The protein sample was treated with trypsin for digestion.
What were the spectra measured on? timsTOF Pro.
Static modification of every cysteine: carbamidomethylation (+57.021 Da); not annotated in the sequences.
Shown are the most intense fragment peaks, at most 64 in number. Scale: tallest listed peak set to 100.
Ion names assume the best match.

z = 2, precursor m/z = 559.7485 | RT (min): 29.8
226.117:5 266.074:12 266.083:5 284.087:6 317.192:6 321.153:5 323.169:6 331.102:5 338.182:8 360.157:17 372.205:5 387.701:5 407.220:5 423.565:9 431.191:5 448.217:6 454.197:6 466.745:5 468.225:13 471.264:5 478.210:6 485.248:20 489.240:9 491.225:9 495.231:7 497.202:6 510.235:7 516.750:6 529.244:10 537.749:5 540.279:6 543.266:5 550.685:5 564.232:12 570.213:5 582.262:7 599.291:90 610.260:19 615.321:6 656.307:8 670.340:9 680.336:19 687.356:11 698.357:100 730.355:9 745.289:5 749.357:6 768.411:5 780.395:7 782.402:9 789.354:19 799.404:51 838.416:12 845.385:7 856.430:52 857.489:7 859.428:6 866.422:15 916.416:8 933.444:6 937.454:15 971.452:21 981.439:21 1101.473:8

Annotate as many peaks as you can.
y2 (338.182), y3 (485.248), y4 (599.291), y5 (698.357), y6 (799.404), y7 (856.430), y8 (971.452), y2-NH3 (321.153), y3-NH3 (468.225), y4-NH3 (582.262), y7-H2O (838.416)

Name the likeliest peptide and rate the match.
M(+15.99)DGTVNFYR (firm, 99%)